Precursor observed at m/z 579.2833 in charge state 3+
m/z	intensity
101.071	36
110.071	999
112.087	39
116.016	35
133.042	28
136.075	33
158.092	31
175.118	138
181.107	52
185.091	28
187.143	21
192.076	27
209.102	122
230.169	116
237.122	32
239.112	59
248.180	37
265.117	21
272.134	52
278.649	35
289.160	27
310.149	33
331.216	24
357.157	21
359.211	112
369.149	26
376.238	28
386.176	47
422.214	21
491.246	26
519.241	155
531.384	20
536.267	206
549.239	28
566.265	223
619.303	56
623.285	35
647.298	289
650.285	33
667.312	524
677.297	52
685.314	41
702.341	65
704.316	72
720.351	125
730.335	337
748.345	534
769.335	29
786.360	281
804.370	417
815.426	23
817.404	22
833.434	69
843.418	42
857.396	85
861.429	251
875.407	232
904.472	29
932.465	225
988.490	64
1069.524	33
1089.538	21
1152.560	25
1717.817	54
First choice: [TMT6plex]-EC[Carbamidomethyl]QTLAHTYNNR [very high]
Modified residues: a TMT 6/10/11-plex tag on the N-terminus and carbamidomethylation on C2; Molecular formula: C69[13C]4H115N22[15N]O24S; Monoisotopic mass: 1734.8311 Da; Bonds covered: 10 of 11; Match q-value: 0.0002; Precursor neutral mass: 1734.828 Da; Stretches of unproven order: Y9-N10
Peaks accounted for:
101.071	36	immonium Q
110.071	999	immonium H
112.087	39	immonium R-NH3
116.016	35	none
133.042	28	immonium C(cam)
136.075	33	immonium Y
158.092	31	y1-NH3
175.118	138	y1
181.107	52	internal AH-CO
185.091	28	none
187.143	21	none
192.076	27	none
209.102	122	internal AH
230.169	116	whole tag
237.122	32	internal TY-CO
239.112	59	internal HT
248.180	37	none
265.117	21	internal TY
272.134	52	y2-NH3
278.649	35	none
289.160	27	y2
310.149	33	internal AHT
331.216	24	a1
357.157	21	none
359.211	112	b1
369.149	26	none
376.238	28	none
386.176	47	y3-NH3
422.214	21	none
491.246	26	a2
519.241	155	b2
531.384	20	none
536.267	206	y9-H2O^2
549.239	28	y4-NH3
566.265	223	y4
619.303	56	a3
623.285	35	none
647.298	289	b3
650.285	33	y5-NH3
667.312	524	y5
677.297	52	none
685.314	41	none
702.341	65	none
704.316	72	none
720.351	125	a4
730.335	337	b4-H2O
748.345	534	b4
769.335	29	none
786.360	281	y6-H2O
804.370	417	y6
815.426	23	none
817.404	22	none
833.434	69	a5
843.418	42	b5-H2O
857.396	85	y7-H2O
861.429	251	b5
875.407	232	y7
904.472	29	a6
932.465	225	b6
988.490	64	y8
1069.524	33	b7
1089.538	21	y9
1152.560	25	b8-H2O
1717.817	54	none

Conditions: The sample was taken from Nematostella vectensis. Conditions of this sample: material: decellularized mesoglea (extracellular matrix). Digestion: trypsin. The experiment used Q Exactive as its mass spectrometer.